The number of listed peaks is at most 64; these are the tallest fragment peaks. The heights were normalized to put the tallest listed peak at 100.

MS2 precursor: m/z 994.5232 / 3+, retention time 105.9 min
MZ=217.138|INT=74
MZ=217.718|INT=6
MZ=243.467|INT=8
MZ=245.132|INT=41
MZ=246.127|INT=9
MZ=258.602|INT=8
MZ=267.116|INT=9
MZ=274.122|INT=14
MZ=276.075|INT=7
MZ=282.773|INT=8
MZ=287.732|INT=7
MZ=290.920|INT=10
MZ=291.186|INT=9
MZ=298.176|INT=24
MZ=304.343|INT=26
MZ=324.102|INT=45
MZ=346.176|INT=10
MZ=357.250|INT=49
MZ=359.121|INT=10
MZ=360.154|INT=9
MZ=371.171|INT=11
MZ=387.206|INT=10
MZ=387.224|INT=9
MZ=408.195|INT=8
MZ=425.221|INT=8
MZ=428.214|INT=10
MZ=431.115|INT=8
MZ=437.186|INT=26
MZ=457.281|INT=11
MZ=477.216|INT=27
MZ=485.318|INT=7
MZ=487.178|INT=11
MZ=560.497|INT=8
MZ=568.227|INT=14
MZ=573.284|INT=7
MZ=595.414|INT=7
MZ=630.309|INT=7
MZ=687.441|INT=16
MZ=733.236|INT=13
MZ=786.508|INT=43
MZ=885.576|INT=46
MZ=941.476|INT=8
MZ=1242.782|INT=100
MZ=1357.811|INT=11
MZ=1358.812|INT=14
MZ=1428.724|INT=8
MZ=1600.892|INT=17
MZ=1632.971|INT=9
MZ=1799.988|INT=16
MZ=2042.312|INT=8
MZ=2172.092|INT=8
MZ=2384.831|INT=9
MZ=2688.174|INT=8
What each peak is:
1242.782  y11
217.138  a2
357.250  y3
885.576  y8
324.102  int YC[Carbamidomethyl]
786.508  y7
245.132  b2
437.186  int YC[Carbamidomethyl]L
1600.892  y14
687.441  y6
1799.988  y16
274.122  int C[Carbamidomethyl]L
568.227  b4
1358.812  y12 isotope
1357.811  y12
457.281  int PFIV
487.178  int QDQD
428.214  int IAQD
359.121  int DQD
246.127  int C[Carbamidomethyl]L-CO
360.154  int DPF
387.224  int TTIA
408.195  b3
Best hit: LMYC[Carbamidomethyl]LWTTIAQDQDPFIVVTTKPLK
Confidence: probable
Other candidates: none in contention
Elemental formula: C138H217N31O38S2; Monoisotopic mass: 2980.5442 Da; Mass error: +1.2 ppm; Explained intensity: 67%; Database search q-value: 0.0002; Residues whose order the peaks leave open: L1-M2, L5-I9, A10-Q11, D12-Q13, P15-I17, T20-K22, P23-K25

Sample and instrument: Proteins were digested with trypsin. The spectra were recorded on Q Exactive.